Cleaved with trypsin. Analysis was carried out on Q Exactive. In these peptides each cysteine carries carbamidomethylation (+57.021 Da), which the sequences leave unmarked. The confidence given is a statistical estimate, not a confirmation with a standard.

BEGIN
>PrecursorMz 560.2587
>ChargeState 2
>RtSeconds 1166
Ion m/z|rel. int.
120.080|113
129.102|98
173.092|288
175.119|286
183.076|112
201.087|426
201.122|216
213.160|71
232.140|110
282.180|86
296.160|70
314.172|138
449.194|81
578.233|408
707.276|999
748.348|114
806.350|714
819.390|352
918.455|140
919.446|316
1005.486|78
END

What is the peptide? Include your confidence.
- EALVEECNR, confident, 99%

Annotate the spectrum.
175.12: y1, 449.19: y3, 578.23: y4, 707.28: y5, 806.35: y6, 919.45: y7, 201.09: b2, 314.17: b3, 183.08: b2-H2O, 296.16: b3-H2O, 173.09: a2, 213.16: internal-LV

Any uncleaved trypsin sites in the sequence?
Zero missed sites.

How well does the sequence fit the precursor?
Expected m/z 560.2586; deviation +0.2 ppm.